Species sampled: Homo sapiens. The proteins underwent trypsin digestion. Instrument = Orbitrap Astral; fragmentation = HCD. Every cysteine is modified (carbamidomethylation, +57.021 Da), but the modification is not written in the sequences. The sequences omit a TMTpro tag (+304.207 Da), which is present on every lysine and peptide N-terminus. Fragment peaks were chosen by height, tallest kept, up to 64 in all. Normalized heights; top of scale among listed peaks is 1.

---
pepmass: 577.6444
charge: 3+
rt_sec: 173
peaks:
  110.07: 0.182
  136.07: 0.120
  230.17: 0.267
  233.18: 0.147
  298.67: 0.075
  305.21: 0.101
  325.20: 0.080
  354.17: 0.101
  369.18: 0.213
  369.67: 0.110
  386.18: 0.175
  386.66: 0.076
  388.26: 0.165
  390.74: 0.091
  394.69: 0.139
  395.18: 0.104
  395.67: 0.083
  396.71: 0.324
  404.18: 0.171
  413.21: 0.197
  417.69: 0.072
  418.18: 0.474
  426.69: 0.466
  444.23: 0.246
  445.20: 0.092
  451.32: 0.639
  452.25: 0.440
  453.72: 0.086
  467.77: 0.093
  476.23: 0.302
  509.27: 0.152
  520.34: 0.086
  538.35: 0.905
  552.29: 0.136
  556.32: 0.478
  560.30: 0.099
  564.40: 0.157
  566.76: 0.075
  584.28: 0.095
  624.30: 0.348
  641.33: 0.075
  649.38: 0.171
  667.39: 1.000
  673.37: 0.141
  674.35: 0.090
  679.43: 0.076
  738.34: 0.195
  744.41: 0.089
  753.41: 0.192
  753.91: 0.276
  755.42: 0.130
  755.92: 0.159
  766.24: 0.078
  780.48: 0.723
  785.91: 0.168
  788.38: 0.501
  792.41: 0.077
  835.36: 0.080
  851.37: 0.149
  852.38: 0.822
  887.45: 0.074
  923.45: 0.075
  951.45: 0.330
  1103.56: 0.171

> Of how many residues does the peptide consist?
It contains 10 residues.

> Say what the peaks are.
451.32 y1 | 538.35 y2 | 667.39 y3 | 780.48 y4 | 390.74 y4^2 | 452.25 b1 | 509.27 b2 | 624.30 b3 | 738.34 b4 | 852.38 b5 | 951.45 b6 | 520.34 y2-H2O | 649.38 y3-H2O | 560.30 b3-CH4SO | 788.38 b5-CH4SO | 835.36 b5-NH3 | 887.45 b6-CH4SO | 923.45 a6 | 305.21 tag ion

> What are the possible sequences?
#1 M[Oxidation]GDNNVIESK (99%)